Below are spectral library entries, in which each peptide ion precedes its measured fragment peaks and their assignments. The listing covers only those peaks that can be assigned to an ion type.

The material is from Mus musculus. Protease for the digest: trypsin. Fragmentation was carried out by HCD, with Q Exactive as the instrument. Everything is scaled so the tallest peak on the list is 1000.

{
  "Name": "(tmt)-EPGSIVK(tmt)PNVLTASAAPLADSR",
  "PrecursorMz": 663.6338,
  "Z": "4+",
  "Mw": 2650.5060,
  "mass_to_charge": [102.055, 158.092, 159.076, 175.119, 183.149, 184.108, 211.144, 212.103, 230.170, 242.113, 262.151, 282.181, 311.171, 329.679, 331.218, 359.212, 397.208, 448.215, 457.333, 561.299, 582.305, 585.368, 600.318, 658.351, 690.916, 713.403, 729.387, 740.449, 796.992, 800.425, 811.525, 838.510, 847.517, 887.457, 917.544, 958.494, 1059.543, 1172.624],
  "y": [39, 38, 51, 124, 181, 38, 85, 284, 486, 58, 606, 39, 183, 141, 60, 249, 55, 71, 55, 81, 46, 1000, 121, 476, 233, 105, 134, 268, 130, 75, 56, 82, 48, 115, 78, 59, 82, 43],
  "ion": ["imm. E", "y1-NH3", "internal AS", "y1", "internal PL-CO", "internal PN-CO", "internal PL", "internal PN", "cleaved tag", "internal PGS", "y2", "internal APL", "internal PNV", "y6 2+", "a1", "b1", "internal PLAD", "y4", "internal VK(tmt)", "y5", "b4-H2O", "b7 2+", "b4", "y6", "b9 2+", "b5", "y7", "b10 2+", "b11 2+", "y8", "internal PGSIVK(tmt)", "b12-H2O 2+", "b12 2+", "y9", "b14-H2O 2+", "y10", "y11", "y12"]
}
Conf.: very strong, 99%

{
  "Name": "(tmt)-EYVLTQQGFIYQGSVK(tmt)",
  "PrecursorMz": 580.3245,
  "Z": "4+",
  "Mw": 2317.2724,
  "mass_to_charge": [101.071, 120.081, 136.075, 177.102, 186.087, 205.097, 212.103, 230.113, 230.170, 257.124, 292.129, 318.181, 333.155, 359.212, 365.226, 376.275, 475.343, 494.280, 522.275, 562.376, 593.349, 601.386, 619.397, 621.344, 729.444, 730.429, 734.427, 747.455, 817.465, 835.475, 910.518, 945.523, 963.533, 1148.614],
  "y": [364, 550, 929, 75, 132, 70, 73, 114, 322, 69, 112, 67, 131, 235, 70, 1000, 343, 85, 568, 191, 145, 89, 566, 887, 45, 144, 481, 106, 108, 156, 99, 40, 64, 51],
  "ion": ["imm. Q", "imm. F", "imm. Y", "internal GF-CO", "internal QG", "internal GF", "internal TQ-H2O", "internal TQ", "cleaved tag", "internal QQ", "internal YQ", "internal GFI", "internal QGF", "b1", "y5-H2O 2+", "y1", "y2", "a2", "b2", "y3", "a3", "y4-H2O", "y4", "b3", "y5-H2O", "y5-NH3", "b4", "y5", "b5-H2O", "b5", "y6", "b6-H2O", "b6", "b8"]
}
Conf.: very strong, 99%

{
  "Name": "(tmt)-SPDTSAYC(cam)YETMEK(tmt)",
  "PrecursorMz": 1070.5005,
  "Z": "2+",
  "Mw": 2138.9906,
  "mass_to_charge": [133.043, 136.075, 213.087, 230.170, 289.207, 314.134, 317.202, 324.101, 376.275, 472.204, 505.318, 529.281, 630.329, 636.357, 689.366, 699.347, 717.360, 737.405, 760.403, 788.397, 866.448, 923.466, 951.462, 1029.506, 1030.519, 1083.495, 1111.493, 1189.545, 1190.544, 1352.602, 1353.611, 1403.602, 1423.638, 1424.645, 1510.678, 1511.673, 1611.718, 1823.804],
  "y": [21, 63, 49, 1000, 267, 52, 456, 39, 331, 30, 142, 360, 72, 114, 36, 29, 91, 152, 55, 127, 83, 30, 74, 66, 66, 21, 43, 77, 79, 49, 69, 31, 26, 38, 24, 39, 41, 26],
  "ion": ["imm. C(cam)", "imm. Y", "internal PD", "cleaved tag", "a1", "internal PDT", "b1", "internal YC(cam)", "y1", "internal PDTSA", "y2", "b3", "b4", "y3", "a5", "b5-H2O", "b5", "y4", "a6", "b6", "y5", "a7", "b7", "y6", "y6 iso1", "a8", "b8", "y7", "y7 iso1", "y8", "y8 iso1", "b10", "y9", "y9 iso1", "y10", "y10 iso1", "y11", "y13"]
}
Conf.: very strong, 99%

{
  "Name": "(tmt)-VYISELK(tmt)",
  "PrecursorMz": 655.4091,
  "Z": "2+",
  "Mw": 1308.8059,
  "mass_to_charge": [102.055, 136.075, 217.082, 230.170, 249.159, 277.154, 301.243, 329.238, 376.275, 464.307, 489.359, 492.301, 577.390, 605.385, 618.402, 646.407, 674.406, 687.423, 692.417, 705.433, 793.464, 803.449, 818.517, 821.459, 906.549, 934.543, 981.580],
  "y": [13, 55, 21, 1000, 40, 17, 314, 472, 298, 61, 198, 363, 56, 147, 71, 19, 15, 18, 89, 302, 47, 39, 131, 177, 18, 77, 268],
  "ion": ["imm. E", "imm. Y", "internal SE", "cleaved tag", "internal YI-CO", "internal YI", "a1", "b1", "y1", "a2", "y2", "b2", "a3", "b3", "y3", "parent-H2O 2+", "b4-H2O", "y4-H2O", "b4", "y4", "a5", "b5-H2O", "y5", "b5", "a6", "b6", "y6"]
}
Conf.: very strong, 99%

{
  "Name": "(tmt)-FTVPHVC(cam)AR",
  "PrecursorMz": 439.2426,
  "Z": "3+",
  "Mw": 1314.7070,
  "mass_to_charge": [110.071, 112.087, 120.081, 158.092, 169.133, 173.128, 175.119, 197.128, 201.123, 204.080, 207.124, 209.139, 229.129, 230.170, 232.075, 235.119, 237.134, 246.156, 260.106, 321.660, 349.243, 370.186, 377.238, 389.159, 406.186, 450.290, 460.275, 478.286, 488.227, 505.254, 549.359, 559.344, 577.354, 625.287, 642.313, 739.366],
  "y": [686, 91, 237, 131, 178, 108, 345, 67, 59, 55, 136, 131, 75, 611, 70, 325, 121, 81, 107, 218, 116, 73, 420, 127, 349, 166, 160, 1000, 51, 805, 178, 122, 752, 53, 331, 281],
  "ion": ["imm. H", "imm. R-NH3", "imm. F", "y1-NH3", "internal VP-CO", "internal TV-CO", "y1", "internal VP", "internal TV", "internal C(cam)A-CO", "internal PH-CO", "internal HV-CO", "y2-NH3", "cleaved tag", "internal C(cam)A", "internal PH", "internal HV", "y2", "internal VC(cam)", "y5 2+", "a1", "y6 2+", "b1", "y3-NH3", "y3", "a2", "b2-H2O", "b2", "y4-NH3", "y4", "a3", "b3-H2O", "b3", "y5-NH3", "y5", "y6"]
}
Conf.: very strong, 99%

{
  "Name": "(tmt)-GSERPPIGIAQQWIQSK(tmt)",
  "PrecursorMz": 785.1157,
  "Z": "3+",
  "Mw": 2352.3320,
  "mass_to_charge": [101.071, 159.091, 230.170, 370.201, 376.275, 463.307, 503.267, 568.833, 574.340, 591.366, 604.350, 642.340, 659.367, 668.381, 704.449, 732.410, 779.443, 825.450, 881.993, 890.529, 946.022, 1006.550, 1207.695, 1335.755, 1463.812],
  "y": [170, 272, 1000, 104, 475, 381, 64, 81, 134, 489, 70, 154, 77, 191, 317, 530, 138, 251, 129, 184, 77, 105, 72, 78, 72],
  "ion": ["imm. Q", "imm. W", "cleaved tag", "b5-NH3 2+", "y1", "y2", "b3", "b9 2+", "y3-NH3", "y3", "b10 2+", "b4-NH3", "b4", "b11 2+", "y4", "b12 2+", "parent-NH3 3+", "b13 2+", "b14 2+", "y5", "b15 2+", "b8-NH3", "b10", "b11", "b12"]
}
Conf.: very strong, 99%